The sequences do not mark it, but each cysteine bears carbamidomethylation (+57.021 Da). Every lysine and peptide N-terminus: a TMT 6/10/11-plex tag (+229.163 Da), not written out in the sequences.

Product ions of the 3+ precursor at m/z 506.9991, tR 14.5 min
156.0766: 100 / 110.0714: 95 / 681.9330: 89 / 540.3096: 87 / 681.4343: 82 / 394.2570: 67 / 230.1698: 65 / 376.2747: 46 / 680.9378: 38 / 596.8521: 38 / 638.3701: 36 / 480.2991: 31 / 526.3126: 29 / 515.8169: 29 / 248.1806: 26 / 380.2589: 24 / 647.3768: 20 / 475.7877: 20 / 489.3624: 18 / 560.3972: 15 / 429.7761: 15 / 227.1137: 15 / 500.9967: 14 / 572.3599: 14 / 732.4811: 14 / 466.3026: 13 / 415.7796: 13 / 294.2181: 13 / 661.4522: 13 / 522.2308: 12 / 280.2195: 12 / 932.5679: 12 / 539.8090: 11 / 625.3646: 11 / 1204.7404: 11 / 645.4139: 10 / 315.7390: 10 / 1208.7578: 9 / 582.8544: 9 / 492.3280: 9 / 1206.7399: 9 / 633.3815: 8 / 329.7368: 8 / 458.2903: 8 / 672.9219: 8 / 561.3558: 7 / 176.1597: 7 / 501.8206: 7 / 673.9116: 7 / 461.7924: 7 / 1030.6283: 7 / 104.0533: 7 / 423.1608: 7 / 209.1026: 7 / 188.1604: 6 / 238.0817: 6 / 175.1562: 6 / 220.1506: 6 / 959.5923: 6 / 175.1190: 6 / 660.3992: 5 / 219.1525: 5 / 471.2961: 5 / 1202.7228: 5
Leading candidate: KAEATALK
ID confidence: 0.99
Alternative assignments: nothing close
Molecular formula: C60[13C]12H126N13[15N]3O18
Calculated mass: 1517.9750 Da
Precursor mass error: +0.3 ppm
Cleavages seen: 7 of 7
Taxon: Gallus gallus
Measured neutral mass: 1517.975 Da
Marked peaks: 230.1698 [tag ion], 294.2181 [b1(2+)], 329.7368 [b2(2+)], 376.2747 [y1], 394.2570 [b3(2+)], 429.7761 [b4(2+)], 471.2961 [b5-H2O(2+)], 480.2991 [b5(2+)], 489.3624 [y2], 500.9967 [prec-H2O(3+)], 515.8169 [b6(2+)], 560.3972 [y3], 572.3599 [b7(2+)], 732.4811 [y5], 932.5679 [y7], 959.5923 [b5], 1030.6283 [b6]

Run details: The biological material was derived from Gallus gallus. Sample details: strain: specific-pathogen-free chicken; material: bursa of Fabricius; fraction: 8. The enzyme used for digestion was trypsin. Spectra were recorded on Q Exactive Plus using HCD fragmentation.